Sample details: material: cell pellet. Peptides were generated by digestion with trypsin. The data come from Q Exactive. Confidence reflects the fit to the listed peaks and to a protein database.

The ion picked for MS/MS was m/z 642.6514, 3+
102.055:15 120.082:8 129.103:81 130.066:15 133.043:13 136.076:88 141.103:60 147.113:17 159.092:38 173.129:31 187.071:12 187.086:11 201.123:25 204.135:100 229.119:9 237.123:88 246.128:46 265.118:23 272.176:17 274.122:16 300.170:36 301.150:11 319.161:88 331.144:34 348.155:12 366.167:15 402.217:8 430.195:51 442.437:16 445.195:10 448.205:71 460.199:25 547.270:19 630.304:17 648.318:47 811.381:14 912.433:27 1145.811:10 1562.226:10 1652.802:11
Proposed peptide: LWC(+57.02)LGVEGVTYTVEN(+0.98)GK
Chance of being right: 0.99
Theoretical neutral mass: 1924.9241 Da; Precursor mass error: +4.3 ppm; Intensity explained: 88%; Bond coverage: 11 of 16; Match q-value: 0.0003; From protein: Extracellular solute-binding protein (HMPREF9195_01649, A0AA87TEN7); Protein positions: 373-389
Marked peaks: y2 = 204.135, imm(Y) = 136.076, int. TY-28 = 237.123, y3 = 319.161, y1-18 = 129.103, y4 = 448.205, y4-18 = 430.195, y6 = 648.318, int. C(+57.02)L-28 = 246.128, imm(W) = 159.092, b2 = 300.170, int. C(+57.02)LG = 331.144, int. VT-28 = 173.129, y8 = 912.433, b3 = 460.199, int. VT = 201.123, int. TY = 265.118, y5 = 547.270, b5 = 630.304, a2 = 272.176, y1 = 147.113, int. C(+57.02)L = 274.122, imm(E) = 102.055, int. TYT = 366.167, y7 = 811.381, imm(C(cam)) = 133.043, int. TYT-18 = 348.155, int. EG = 187.071, y3-18 = 301.150, int. TVEN(+0.98) = 445.195, int. VE = 229.119